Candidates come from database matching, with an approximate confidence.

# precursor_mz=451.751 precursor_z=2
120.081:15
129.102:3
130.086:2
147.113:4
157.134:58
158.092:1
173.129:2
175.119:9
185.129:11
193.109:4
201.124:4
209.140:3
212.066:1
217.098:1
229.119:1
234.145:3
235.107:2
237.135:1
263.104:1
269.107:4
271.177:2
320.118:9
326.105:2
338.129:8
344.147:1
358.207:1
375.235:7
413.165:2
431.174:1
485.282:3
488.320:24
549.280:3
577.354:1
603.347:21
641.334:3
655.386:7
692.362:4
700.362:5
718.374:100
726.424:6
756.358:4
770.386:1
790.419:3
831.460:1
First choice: AIDDLSLR
Confidence: almost certain
Also possible: n/a
Chemical formula: C38H67N11O14
Calculated mass: 901.4869 Da
Share of listed intensity explained: 71%
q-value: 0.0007
Order taken from the database: S6-L7
Fragment assignments:
- a2, 157.134
- y1-NH3, 158.092
- internal LS-CO, 173.129
- y1, 175.119
- b2, 185.129
- internal LS, 201.124
- internal ID, 229.119
- y2-NH3, 271.177
- internal IDD, 344.147
- y3-NH3, 358.207
- y3, 375.235
- internal DDLS, 431.174
- y4, 488.320
- y5, 603.347
- y6-H2O, 700.362
- y6, 718.374
- y7, 831.460

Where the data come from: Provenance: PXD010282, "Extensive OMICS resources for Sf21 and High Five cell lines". The study covers Spodoptera frugiperda and Trichoplusia ni. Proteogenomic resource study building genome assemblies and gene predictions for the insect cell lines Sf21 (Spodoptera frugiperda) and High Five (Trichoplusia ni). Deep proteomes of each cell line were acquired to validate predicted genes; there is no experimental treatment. Conditions of this sample: strain: High Five; material: cells; extract: tryptic peptides, high pH reversed-phase prefractionated; method: MaxQuant Andromeda peak list, HCD FTMS. enzyme=trypsin. Peaks come from MaxQuant's processed lists, in which most multiply charged fragments are given as 1+.